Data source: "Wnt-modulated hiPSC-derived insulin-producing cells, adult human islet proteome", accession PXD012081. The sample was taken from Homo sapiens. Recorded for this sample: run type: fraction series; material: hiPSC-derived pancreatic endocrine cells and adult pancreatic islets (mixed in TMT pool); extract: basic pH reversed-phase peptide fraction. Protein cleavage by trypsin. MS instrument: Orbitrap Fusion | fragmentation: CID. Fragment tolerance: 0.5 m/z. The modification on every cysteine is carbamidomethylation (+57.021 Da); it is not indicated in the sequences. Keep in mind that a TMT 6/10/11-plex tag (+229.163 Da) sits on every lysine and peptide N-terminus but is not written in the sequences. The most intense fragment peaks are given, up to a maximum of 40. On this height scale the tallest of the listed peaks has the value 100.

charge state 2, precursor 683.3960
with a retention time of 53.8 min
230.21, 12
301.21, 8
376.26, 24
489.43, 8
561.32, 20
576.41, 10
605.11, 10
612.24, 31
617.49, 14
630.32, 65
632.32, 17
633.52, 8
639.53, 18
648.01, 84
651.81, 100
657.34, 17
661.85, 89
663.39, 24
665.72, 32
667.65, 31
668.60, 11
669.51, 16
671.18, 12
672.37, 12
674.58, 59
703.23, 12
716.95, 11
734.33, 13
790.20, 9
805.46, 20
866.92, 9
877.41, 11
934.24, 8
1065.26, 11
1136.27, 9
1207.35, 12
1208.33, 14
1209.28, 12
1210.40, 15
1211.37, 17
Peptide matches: {"AMEAASSLK": "high"}
Modified residues: only the fixed ones; Molecular formula: C53[13C]8H106N12[15N]2O18S; Monoisotopic mass: 1364.7739 Da; Precursor error: +2.6 ppm; Measured neutral mass: 1364.777 Da
Peak annotations:
* 674.58 = precursor-H2O²⁺
* 663.39 = y4
* 376.26 = y1
* 561.32 = b3
* 805.46 = y6
* 632.32 = b4
* 734.33 = y5
* 703.23 = b5
* 877.41 = b7
* 576.41 = y3
* 489.43 = y2
* 301.21 = b1
* 633.52 = b4+i